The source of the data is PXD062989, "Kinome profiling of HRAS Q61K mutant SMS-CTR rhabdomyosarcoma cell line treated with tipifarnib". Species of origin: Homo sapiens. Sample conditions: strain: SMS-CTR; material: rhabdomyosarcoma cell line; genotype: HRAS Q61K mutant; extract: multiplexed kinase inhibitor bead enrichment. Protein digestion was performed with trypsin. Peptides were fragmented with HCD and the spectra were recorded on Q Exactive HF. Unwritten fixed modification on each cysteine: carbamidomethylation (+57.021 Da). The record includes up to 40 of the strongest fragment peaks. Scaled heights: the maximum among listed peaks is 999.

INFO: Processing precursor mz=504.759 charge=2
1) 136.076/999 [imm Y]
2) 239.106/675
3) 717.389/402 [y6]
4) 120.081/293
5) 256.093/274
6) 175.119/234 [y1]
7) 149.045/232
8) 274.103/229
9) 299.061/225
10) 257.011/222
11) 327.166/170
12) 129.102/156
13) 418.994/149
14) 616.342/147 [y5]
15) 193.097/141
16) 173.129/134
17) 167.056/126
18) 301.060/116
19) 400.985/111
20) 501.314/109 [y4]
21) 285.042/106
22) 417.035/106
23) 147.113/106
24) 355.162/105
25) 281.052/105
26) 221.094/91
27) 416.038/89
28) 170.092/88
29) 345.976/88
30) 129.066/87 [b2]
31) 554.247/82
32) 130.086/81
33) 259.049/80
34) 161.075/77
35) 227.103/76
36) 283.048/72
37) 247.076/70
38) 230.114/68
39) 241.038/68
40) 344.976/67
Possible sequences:
* AGYTDNLVR (very high)
Modified residues: none; Elemental formula: C43H69N13O15; Backbone bonds with an ion: 5 of 8; Source protein: Small ribosomal subunit protein RACK1 (RACK1, P63244); Position in protein: 300-308; Species: Homo sapiens; Precursor neutral mass: 1007.503 Da; Order not fixed by the main ion series: A1-G2, N6-V8